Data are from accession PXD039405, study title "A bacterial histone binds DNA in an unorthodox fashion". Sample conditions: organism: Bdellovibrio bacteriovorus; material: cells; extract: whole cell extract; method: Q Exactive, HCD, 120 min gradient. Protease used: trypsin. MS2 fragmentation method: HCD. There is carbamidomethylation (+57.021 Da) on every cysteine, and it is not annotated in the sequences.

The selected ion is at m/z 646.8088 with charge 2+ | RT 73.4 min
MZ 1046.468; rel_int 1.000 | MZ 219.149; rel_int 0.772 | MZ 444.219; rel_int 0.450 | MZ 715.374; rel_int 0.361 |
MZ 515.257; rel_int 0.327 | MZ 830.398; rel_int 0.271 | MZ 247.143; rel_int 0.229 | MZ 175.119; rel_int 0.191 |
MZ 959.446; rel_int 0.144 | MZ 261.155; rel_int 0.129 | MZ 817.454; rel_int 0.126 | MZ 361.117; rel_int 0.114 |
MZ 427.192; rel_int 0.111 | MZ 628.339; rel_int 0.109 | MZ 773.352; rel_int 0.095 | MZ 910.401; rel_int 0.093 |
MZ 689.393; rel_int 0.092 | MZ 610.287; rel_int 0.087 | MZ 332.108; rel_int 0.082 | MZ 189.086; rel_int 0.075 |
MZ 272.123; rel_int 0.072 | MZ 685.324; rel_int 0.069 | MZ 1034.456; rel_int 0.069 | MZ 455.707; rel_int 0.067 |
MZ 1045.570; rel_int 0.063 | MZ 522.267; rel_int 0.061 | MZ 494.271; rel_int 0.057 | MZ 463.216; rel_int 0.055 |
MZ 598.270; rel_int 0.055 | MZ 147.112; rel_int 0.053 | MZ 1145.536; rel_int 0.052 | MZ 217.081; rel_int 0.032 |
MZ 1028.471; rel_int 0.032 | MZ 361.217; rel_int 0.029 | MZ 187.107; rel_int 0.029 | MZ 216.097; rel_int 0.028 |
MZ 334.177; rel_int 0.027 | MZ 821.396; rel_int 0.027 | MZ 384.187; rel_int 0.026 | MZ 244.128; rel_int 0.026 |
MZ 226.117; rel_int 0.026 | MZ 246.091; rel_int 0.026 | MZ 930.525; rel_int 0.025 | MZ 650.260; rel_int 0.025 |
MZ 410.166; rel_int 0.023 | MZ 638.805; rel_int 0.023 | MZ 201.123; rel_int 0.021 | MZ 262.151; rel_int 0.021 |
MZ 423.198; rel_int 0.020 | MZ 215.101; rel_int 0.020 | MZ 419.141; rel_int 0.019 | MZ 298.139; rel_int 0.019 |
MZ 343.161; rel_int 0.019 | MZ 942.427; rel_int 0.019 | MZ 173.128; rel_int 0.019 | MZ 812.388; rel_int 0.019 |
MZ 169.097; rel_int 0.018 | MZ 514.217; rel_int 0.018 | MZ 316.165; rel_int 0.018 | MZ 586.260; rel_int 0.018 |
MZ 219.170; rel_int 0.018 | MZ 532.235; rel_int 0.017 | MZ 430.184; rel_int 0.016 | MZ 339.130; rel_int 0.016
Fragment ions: y1 +R (175.119); y4 +PGD (444.219); y5 +A (515.257); y6 +L (628.339); y7 +S (715.374); y8 +D (830.398); y9 +E (959.446); y10 +S (1046.468); y11 +V (1145.536); b2 +FV (247.143); b3 +S (334.177); b4 +E (463.216); y4-NH3 (427.192); y8-H2O (812.388); y10-H2O (1028.471); b3-H2O (316.165); a2 (219.149); internal AP (169.097); internal SL-CO (173.128); internal VS (187.107); internal SE-CO (189.086); internal SL (201.123); internal SE (217.081); internal APG (226.117); internal SED (332.108); internal SEDS (419.141)
Candidates:
* FVSEDSLAPGDR, probability 99%
Elemental formula: C55H85N15O21 | Matched intensity: 72% | Cleavages seen: 9 of 11 | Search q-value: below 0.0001 | Protein match: Membrane protein necessary for nodulation/competitiveness (nfeD, Q6MKS8) | Location: 396-407 | Protein's organism: Bdellovibrio bacteriovorus
Probable second peptide in the scan: MNDIQSQIVSR (2+), giving b2 (246.091); y2 (262.151); b3 (361.117); y3 (361.217); y6 (689.393); y7 (817.454)